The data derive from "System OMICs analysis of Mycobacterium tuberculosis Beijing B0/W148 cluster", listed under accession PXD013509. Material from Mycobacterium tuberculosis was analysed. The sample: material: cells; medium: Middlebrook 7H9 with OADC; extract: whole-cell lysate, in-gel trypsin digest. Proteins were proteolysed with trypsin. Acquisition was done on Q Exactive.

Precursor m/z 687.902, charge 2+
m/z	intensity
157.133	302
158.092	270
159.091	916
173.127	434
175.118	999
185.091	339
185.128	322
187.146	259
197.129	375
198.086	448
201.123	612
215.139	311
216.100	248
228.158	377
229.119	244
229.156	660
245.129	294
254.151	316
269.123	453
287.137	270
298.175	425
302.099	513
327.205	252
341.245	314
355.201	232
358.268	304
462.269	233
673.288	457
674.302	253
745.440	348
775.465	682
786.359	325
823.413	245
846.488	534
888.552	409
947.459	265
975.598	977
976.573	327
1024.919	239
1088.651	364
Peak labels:
* 175.118 = y1 +R
* 462.269 = y4 +SIS
* 775.465 = y7 +SLL
* 888.552 = y8 +L
* 975.598 = y9 +S
* 1088.651 = y10 +L
* 216.100 = b3 +GAS
* 287.137 = b4 +A
* 158.092 = y1-NH3
* 245.129 = y2-NH3
* 198.086 = b3-H2O
* 269.123 = b4-H2O
Top hit: GASALSLSLLSISR
P(correct): 0.99
Mods: none | Formula: C59H107N17O20 | Calculated monoisotopic mass: 1373.7878 Da | Intensity explained: 35% | Backbone bonds with an ion: 7 of 13 | Observed mass: 1373.789 Da | Order taken from the database: G1-S3, S8-L10, S11-S13